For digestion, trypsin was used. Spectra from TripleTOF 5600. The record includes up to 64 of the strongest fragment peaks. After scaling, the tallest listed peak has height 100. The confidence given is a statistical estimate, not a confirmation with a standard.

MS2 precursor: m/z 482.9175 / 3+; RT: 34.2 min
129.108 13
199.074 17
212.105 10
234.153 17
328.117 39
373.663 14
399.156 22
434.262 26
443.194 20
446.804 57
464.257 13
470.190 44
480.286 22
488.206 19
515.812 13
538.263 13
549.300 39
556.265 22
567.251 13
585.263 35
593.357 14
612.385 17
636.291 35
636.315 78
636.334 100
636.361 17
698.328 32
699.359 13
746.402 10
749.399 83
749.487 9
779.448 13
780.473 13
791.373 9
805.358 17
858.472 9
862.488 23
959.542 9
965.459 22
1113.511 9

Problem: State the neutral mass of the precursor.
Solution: From (m/z − 1.00728) × 3 we get 1445.731 Da.

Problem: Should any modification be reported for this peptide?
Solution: No, none.

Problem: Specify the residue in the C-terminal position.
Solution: Lysine, symbol K.

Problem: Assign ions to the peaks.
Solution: 234.153 -> y2 +SK, 434.262 -> y4 +SL, 549.300 -> y5 +D, 636.315 -> y6 +S, 749.399 -> y7 +I, 862.488 -> y8 +L, 959.542 -> y9 +P, 480.286 -> y9++, 515.812 -> y10++ +A, 488.206 -> b5, 585.263 -> b6 +P, 698.328 -> b7 +L, 199.074 -> b2-H2O, 328.117 -> b3-H2O, 399.156 -> b4-H2O, 470.190 -> b5-H2O, 567.251 -> b6-H2O

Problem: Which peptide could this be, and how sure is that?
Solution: ESEAAPLISDSLSK (0.99)